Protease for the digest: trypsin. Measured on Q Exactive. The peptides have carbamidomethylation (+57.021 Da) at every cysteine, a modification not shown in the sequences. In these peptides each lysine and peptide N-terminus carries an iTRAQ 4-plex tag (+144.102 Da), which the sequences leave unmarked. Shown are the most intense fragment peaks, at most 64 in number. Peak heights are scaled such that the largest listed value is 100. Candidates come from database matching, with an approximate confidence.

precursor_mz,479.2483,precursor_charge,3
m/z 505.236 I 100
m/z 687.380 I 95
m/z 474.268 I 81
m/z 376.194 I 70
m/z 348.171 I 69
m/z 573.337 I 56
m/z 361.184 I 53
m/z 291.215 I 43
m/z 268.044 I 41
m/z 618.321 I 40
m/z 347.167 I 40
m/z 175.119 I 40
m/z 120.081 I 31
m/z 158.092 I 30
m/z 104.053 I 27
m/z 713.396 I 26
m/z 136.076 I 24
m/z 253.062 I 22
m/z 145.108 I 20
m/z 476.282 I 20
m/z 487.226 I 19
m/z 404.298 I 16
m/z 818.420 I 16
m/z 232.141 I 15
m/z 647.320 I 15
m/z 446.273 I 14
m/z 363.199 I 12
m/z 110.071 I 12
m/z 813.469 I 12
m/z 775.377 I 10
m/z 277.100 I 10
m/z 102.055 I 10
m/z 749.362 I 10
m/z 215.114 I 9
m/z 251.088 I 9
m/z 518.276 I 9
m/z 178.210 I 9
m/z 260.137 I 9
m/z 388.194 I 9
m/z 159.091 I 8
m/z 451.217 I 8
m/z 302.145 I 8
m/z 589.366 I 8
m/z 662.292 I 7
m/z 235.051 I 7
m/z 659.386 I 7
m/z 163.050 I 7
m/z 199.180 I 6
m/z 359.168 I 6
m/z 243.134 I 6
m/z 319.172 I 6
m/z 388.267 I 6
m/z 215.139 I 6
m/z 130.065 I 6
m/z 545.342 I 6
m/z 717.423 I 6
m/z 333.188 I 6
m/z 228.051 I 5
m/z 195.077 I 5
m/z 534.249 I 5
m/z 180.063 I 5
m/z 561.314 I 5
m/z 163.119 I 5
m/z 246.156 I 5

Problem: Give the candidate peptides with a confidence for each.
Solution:
  SEIVNMLEGSGR | 99%

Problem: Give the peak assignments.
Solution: 175.119: y_1, 319.172: y_3, 376.194: y_4, 505.236: y_5, 618.321: y_6, 749.362: y_7, 232.141: b_1, 361.184: b_2, 474.268: b_3, 573.337: b_4, 687.380: b_5, 818.420: b_6, 158.092: y_1-NH3, 215.114: y_2-NH3, 302.145: y_3-NH3, 359.168: y_4-NH3, 487.226: y_5-H2O, 333.188: a_2, 446.273: a_3, 545.342: a_4, 659.386: a_5, 215.139: int(EI-CO), 243.134: int(EI), 102.055: imm E, 104.053: imm M, 145.108: tag ion

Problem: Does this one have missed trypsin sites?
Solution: None were missed.